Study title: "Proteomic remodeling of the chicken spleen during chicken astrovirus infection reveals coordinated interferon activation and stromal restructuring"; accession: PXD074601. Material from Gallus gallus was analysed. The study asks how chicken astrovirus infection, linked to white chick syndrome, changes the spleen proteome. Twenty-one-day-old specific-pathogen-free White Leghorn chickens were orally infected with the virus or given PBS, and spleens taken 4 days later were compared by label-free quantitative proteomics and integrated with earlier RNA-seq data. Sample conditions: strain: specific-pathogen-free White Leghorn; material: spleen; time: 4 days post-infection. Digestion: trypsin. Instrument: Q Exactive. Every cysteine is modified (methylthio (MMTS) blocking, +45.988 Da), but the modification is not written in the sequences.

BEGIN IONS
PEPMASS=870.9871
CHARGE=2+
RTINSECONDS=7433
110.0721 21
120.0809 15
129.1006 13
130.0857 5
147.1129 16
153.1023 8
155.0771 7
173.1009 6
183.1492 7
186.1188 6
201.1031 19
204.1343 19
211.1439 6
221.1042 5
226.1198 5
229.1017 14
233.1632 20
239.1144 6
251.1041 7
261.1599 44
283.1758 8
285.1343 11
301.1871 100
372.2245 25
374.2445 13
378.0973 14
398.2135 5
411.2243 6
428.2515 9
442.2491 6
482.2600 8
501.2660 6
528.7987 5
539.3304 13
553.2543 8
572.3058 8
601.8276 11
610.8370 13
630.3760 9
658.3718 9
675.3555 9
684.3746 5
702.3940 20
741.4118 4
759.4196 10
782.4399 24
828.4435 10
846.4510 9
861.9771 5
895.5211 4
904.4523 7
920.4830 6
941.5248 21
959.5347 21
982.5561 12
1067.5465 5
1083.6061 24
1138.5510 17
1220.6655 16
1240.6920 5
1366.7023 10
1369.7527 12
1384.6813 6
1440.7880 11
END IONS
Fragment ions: 110.0721 -> immonium H, 120.0809 -> immonium F, 130.0857 -> y1-NH3, 147.1129 -> y1, 183.1492 -> internal LP-CO, 204.1343 -> y2, 211.1439 -> internal LP, 221.1042 -> internal HT-H2O, 226.1198 -> internal APG, 233.1632 -> a2, 239.1144 -> internal HT, 261.1599 -> b2, 283.1758 -> y3-H2O, 285.1343 -> internal FH, 301.1871 -> y3, 372.2245 -> y4, 374.2445 -> b3, 411.2243 -> internal PIAE, 482.2600 -> internal PIAEA, 501.2660 -> y5, 528.7987 -> b9(2+), 572.3058 -> y6, 601.8276 -> y12-H2O(2+), 610.8370 -> y12(2+), 630.3760 -> a5, 658.3718 -> b5, 684.3746 -> y13(2+), 741.4118 -> b6-H2O, 759.4196 -> b6, 782.4399 -> y8, 828.4435 -> b7-H2O, 846.4510 -> b7, 861.9771 -> parent-H2O(2+), 895.5211 -> y9, 941.5248 -> b8-H2O, 959.5347 -> b8, 982.5561 -> y10, 1083.6061 -> y11, 1220.6655 -> y12, 1369.7527 -> b12, 1440.7880 -> b13
Best hit: LFIFHTSLPIAEAPGK (99%)
Mods: none | Formula: C84H129N19O21 | Share of listed intensity explained: 73% | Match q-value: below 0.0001 | Protein: SEC24 homolog C, COPII coat complex component (SEC24C, A0A3Q2UGR5) | Residues: 687-702 | Organism: Gallus gallus | Measured neutral mass: 1739.960 Da